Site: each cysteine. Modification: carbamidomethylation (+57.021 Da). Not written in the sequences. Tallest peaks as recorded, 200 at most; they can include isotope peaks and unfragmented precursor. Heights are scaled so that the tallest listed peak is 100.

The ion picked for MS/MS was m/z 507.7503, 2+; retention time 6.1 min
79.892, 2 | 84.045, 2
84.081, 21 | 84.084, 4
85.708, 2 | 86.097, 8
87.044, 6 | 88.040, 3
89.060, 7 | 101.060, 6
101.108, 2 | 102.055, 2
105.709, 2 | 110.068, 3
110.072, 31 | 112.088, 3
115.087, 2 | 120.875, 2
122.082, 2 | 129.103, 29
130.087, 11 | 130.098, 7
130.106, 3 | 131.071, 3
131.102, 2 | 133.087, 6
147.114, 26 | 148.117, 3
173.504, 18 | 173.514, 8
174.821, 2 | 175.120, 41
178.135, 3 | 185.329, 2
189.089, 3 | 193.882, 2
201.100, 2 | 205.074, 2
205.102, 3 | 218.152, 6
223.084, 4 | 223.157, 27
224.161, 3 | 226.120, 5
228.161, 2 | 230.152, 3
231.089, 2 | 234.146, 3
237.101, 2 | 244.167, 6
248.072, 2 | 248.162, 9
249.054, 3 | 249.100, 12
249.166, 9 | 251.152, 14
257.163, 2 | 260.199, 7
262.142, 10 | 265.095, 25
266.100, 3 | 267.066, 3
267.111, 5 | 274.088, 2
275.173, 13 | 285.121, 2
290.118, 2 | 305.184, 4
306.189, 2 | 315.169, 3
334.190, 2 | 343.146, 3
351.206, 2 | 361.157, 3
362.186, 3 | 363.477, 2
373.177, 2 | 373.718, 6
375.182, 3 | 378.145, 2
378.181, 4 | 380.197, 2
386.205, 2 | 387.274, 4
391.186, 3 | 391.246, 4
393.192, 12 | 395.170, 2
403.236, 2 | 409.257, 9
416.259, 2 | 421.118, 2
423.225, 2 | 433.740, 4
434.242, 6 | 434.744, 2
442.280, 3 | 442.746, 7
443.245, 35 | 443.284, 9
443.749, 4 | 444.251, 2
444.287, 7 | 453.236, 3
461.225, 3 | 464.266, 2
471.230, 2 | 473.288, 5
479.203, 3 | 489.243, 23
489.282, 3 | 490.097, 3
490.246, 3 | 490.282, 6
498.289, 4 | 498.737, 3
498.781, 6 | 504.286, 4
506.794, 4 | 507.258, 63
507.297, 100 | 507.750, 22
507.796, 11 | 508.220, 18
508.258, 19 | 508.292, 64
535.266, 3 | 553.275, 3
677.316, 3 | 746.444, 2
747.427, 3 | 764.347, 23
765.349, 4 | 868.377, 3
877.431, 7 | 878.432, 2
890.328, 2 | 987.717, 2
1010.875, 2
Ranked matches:
1) HISNTAEDK (very high)
Elemental formula: C41H67N13O17; Theoretical neutral mass: 1013.4778 Da; Explained intensity: 26%; Bond coverage: 7 of 8; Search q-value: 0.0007; Organism: Saccharomyces cerevisiae; Peptide ends: one end was not made by the enzyme
Peak identities: Imm-E-H2O at 84.045 | Imm-K-NH3 at 84.081 | Imm-L/I at 86.097 | Imm-D at 88.040 | Imm-K at 101.108 | Imm-E at 102.055 | Imm-H at 110.072 | y1-H2O at 129.103 | y1-NH3 at 130.087 | y1-H2O+i at 130.106 | y1 at 147.114 | y1+i at 148.117 | a2 at 223.157 | a2+i at 224.161 | b2 at 251.152 | y2 at 262.142 | ISN internal at 315.169 | y3-H2O at 373.177 | y3 at 391.186 | parent-H2O^2 at 498.737 | parent^2 at 507.750 | b5-H2O at 535.266 | b5 at 553.275 | y6 at 677.316 | y7 at 764.347 | y7+i at 765.349 | b8 at 868.377 | y8 at 877.431 | y8+i at 878.432

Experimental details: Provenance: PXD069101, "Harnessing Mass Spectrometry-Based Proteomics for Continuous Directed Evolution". The sample under study is from Saccharomyces cerevisiae. Conditions of this sample: method: nano C18 LC, Orbitrap Fusion DDA, label-free. Protease for the digest: trypsin. Fragmentation method: HCD.